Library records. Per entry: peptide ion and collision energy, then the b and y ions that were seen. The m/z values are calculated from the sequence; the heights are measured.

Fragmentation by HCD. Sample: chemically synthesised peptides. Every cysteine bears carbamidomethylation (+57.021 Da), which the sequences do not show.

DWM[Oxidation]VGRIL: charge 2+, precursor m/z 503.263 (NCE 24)
132.102 <9> "y1"
245.186 <10> "y2"
302.114 <49> "b2"
352.710 <27> "y6 2+"
381.174 <18> "b6 2+"
401.287 <4> "y3"
437.716 <9> "b7 2+"
445.749 <20> "y7 2+"
449.149 <52> "b3"
458.309 <79> "y4"
548.217 <11> "b4"
557.377 <83> "y5"
605.239 <1> "b5"
704.412 <100> "y6"
761.340 <13> "b6"
874.424 <10> "b7"

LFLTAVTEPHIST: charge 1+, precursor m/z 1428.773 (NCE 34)
261.160 <30> "b2"
374.244 <9> "b3"
475.292 <14> "b4"
546.329 <23> "b5"
554.293 <100> "y5"
645.397 <8> "b6"
683.336 <7> "y6"
784.384 <11> "y7"
875.487 <10> "b8"
883.452 <5> "y8"
954.489 <6> "y9"
1109.599 <32> "b10"
1222.683 <13> "b11"

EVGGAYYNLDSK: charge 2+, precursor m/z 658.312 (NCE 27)
147.113 <3> "y1"
229.118 <28> "b2"
234.145 <19> "y2"
286.140 <2> "b3"
343.161 <3> "b4"
349.172 <18> "y3"
370.185 <1> "y6 2+"
414.198 <5> "b5"
451.716 <8> "y7 2+"
462.256 <13> "y4"
487.235 <3> "y8 2+"
515.746 <1> "y9 2+"
544.256 <4> "y10 2+"
576.299 <34> "y5"
593.791 <3> "y11 2+"
739.362 <80> "y6"
854.368 <3> "b8"
902.425 <77> "y7"
967.452 <1> "b9"
973.463 <19> "y8"
1030.484 <14> "y9"
1082.479 <1> "b10"
1087.505 <100> "y10"
1186.574 <1> "y11"

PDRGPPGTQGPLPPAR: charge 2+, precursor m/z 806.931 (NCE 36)
175.119 <44> "y1"
369.188 <17> "b3"
440.262 <47> "y4"
482.236 <15> "b10 2+"
594.330 <18> "y12 2+"
700.891 <100> "y14 2+"
758.405 <15> "y15 2+"
1090.600 <18> "y11"
1173.601 <21> "b12"
1187.653 <20> "y12"
1244.675 <48> "y13"

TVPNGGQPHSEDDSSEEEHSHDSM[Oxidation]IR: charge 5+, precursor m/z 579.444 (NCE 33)
175.119 <27> "y1"
201.123 <100> "b2"
288.203 <7> "y2"
387.682 <10> "y6 2+"
419.516 <5> "y10 3+"
431.198 <26> "y7 2+"
435.238 <6> "y3"
462.530 <6> "y11 3+"
491.541 <20> "y12 3+"
499.727 <46> "y8 2+"
522.270 <35> "y4"
564.249 <63> "y9 2+"
628.770 <74> "y10 2+"
637.297 <26> "y5"
693.291 <64> "y11 2+"
714.947 <19> "y18 3+"
736.807 <59> "y12 2+"
747.298 <69> "y19 3+"
774.356 <33> "y6"
780.323 <30> "y13 2+"
827.998 <65> "y22 3+"
837.837 <14> "y14 2+"
861.388 <50> "y7"
866.013 <57> "y23 3+"
895.350 <22> "y15 2+"
959.871 <12> "y16 2+"
998.447 <8> "y8"
1003.387 <44> "y17 2+"
1120.443 <16> "y19 2+"

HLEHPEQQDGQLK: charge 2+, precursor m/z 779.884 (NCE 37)
147.113 <27> "y1"
251.150 <100> "b2"
260.197 <23> "y2"
380.193 <52> "b3"
445.277 <28> "y4"
517.252 <42> "b4"
560.304 <18> "y5"
586.260 <26> "b10 2+"
816.421 <18> "y7"
871.406 <22> "b7"
1042.516 <76> "y9"

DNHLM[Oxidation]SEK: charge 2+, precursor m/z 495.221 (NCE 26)
147.113 <59> "y1"
230.077 <8> "b2"
363.187 <21> "y3"
367.136 <41> "b3"
380.687 <100> "y6 2+"
437.708 <63> "y7 2+"
510.223 <27> "y4"
623.307 <57> "y5"
627.255 <22> "b5"
714.288 <6> "b6"
760.366 <44> "y6"
843.330 <22> "b7"

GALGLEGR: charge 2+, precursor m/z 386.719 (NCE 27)
129.066 <6> "b2"
175.119 <2> "y1"
232.140 <10> "y2"
237.637 <2> "y4 2+"
242.150 <4> "b3"
299.171 <4> "b4"
322.690 <10> "y6 2+"
361.183 <16> "y3"
474.267 <18> "y4"
531.289 <100> "y5"
644.373 <22> "y6"

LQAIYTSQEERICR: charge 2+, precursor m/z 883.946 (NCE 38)
175.119 <23> "y1"
242.150 <84> "b2"
313.187 <100> "b3"
335.150 <7> "y2"
426.271 <6> "b4"
448.234 <9> "y3"
495.743 <2> "y7 2+"
539.259 <3> "y8 2+"
589.334 <2> "b5"
604.335 <7> "y4"
671.314 <5> "y10 2+"
727.856 <4> "y11 2+"
733.377 <5> "y5"
763.375 <10> "y12 2+"
827.404 <10> "y13 2+"
862.420 <7> "y6"
990.479 <2> "y7"
1077.511 <3> "y8"
1178.558 <5> "y9"
1319.659 <3> "b11"
1341.622 <6> "y10"
1525.743 <3> "y12"
1592.774 <2> "b13"

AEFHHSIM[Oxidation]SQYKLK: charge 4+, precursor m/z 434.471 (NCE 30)
147.113 <100> "y1"
201.087 <87> "b2"
260.197 <65> "y2"
355.156 <8> "b6 2+"
383.727 <8> "y6 2+"
388.292 <36> "y3"
411.698 <10> "b7 2+"
417.557 <10> "y10 3+"
457.244 <48> "y7 2+"
463.243 <31> "y11 3+"
485.214 <24> "b4"
485.216 <24> "b8 2+"
512.266 <49> "y12 3+"
513.786 <8> "y8 2+"
551.355 <84> "y4"
555.280 <6> "y13 3+"
557.302 <9> "y9 2+"
625.832 <56> "y10 2+"
679.414 <22> "y5"
694.361 <21> "y11 2+"
766.446 <77> "y6"
913.481 <22> "y7"
1113.597 <5> "y9"

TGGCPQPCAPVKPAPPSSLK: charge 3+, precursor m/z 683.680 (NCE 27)
147.113 <1> "y1"
159.076 <5> "b2"
216.098 <5> "b3"
260.197 <1> "y2"
314.687 <1> "y6 2+"
347.229 <1> "y3"
376.129 <31> "b4"
398.732 <3> "y8 2+"
462.779 <1> "y9 2+"
473.181 <1> "b5"
531.314 <1> "y5"
560.840 <2> "y11 2+"
596.358 <1> "y12 2+"
601.240 <5> "b6"
628.366 <6> "y6"
676.374 <1> "y13 2+"
698.293 <1> "b7"
699.404 <1> "y7"
724.900 <64> "y14 2+"
788.929 <3> "y15 2+"
796.456 <11> "y8"
837.456 <100> "y16 2+"
858.323 <1> "b8"
917.471 <2> "y17 2+"
924.551 <1> "y9"
929.360 <2> "b9"
945.982 <3> "y18 2+"
974.493 <1> "y19 2+"
1120.672 <5> "y11"
1125.482 <2> "b11"
1191.710 <1> "y12"
1448.793 <5> "y14"

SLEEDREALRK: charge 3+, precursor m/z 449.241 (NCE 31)
147.113 <5> "y1"
201.123 <11> "b2"
386.743 <3> "y6 2+"
444.257 <8> "y7 2+"
508.778 <12> "y8 2+"
573.299 <100> "y9 2+"
629.841 <10> "y10 2+"

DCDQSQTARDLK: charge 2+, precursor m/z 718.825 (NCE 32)
147.113 <40> "y1"
260.197 <92> "y2"
276.065 <54> "b2"
375.224 <8> "y3"
391.092 <30> "b3"
459.754 <1> "y8 2+"
519.150 <13> "b4"
523.783 <30> "y9 2+"
531.325 <15> "y4"
581.297 <22> "y10 2+"
589.231 <8> "b10 2+"
602.362 <21> "y5"
606.182 <13> "b5"
661.312 <62> "y11 2+"
703.410 <47> "y6"
734.241 <2> "b6"
831.468 <35> "y7"
835.289 <3> "b7"
918.500 <86> "y8"
1046.559 <24> "y9"
1062.427 <17> "b9"
1161.586 <41> "y10"
1177.454 <100> "b10"
1290.538 <24> "b11"